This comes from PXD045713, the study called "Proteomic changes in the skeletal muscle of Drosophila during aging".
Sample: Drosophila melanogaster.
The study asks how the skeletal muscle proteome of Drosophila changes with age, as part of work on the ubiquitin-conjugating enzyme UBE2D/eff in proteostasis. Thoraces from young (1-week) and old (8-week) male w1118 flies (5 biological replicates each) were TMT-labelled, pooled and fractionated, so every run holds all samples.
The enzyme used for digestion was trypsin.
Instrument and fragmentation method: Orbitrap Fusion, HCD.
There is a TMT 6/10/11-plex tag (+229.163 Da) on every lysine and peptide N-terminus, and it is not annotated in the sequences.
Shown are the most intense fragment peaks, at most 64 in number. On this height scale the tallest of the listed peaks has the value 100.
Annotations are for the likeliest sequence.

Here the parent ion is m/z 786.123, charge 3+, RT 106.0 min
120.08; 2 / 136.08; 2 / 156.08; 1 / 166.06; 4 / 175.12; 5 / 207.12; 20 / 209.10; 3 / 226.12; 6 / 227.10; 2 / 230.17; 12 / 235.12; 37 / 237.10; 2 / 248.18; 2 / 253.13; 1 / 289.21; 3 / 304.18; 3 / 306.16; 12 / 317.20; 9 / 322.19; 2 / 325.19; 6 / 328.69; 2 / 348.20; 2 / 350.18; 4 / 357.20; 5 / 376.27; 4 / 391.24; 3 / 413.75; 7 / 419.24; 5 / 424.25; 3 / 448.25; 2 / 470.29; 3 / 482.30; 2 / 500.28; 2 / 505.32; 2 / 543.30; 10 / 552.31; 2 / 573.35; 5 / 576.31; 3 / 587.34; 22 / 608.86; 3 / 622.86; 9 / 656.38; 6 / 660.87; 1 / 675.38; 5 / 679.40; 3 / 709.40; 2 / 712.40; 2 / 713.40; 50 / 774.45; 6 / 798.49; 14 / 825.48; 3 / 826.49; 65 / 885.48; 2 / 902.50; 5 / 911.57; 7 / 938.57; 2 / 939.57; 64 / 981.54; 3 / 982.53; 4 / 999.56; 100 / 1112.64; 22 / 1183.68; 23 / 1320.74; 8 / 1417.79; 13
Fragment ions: [(175.12, "y1"), (448.25, "y4"), (576.31, "y5"), (675.38, "y6"), (774.45, "y7"), (902.50, "y8"), (999.56, "y9"), (500.28, "y9++"), (1112.64, "y10"), (1183.68, "y11"), (1320.74, "y12"), (660.87, "y12++"), (1417.79, "y13"), (709.40, "y13++"), (317.20, "b1"), (543.30, "b3"), (656.38, "b4"), (713.40, "b5"), (826.49, "b6"), (939.57, "b7"), (587.34, "b9++"), (622.86, "b10++"), (679.40, "b11++"), (885.48, "y8-NH3"), (981.54, "y9-H2O"), (982.53, "y9-NH3"), (289.21, "a1"), (798.49, "a6"), (911.57, "a7"), (207.12, "int. PH-CO"), (209.10, "int. HA"), (226.12, "int. PQ"), (227.10, "int. PE"), (235.12, "int. PH"), (306.16, "int. PHA"), (322.19, "int. HAL"), (325.19, "int. PQV"), (348.20, "int. LPH"), (419.24, "int. LPHA"), (424.25, "int. PQVV"), (552.31, "int. PQVVQ"), (230.17, "intact tag")]
Peptide candidates:
#1 SPELGLLPHALPQVVQSSVR, 99%
Molecular formula: C103[13C]4H179N28[15N]O30 | Calculated monoisotopic mass: 2355.3477 Da | Cleavages seen: 16 of 19 | Observed mass: 2355.347 Da | Stretches of unproven order: P2-E3, S17-V19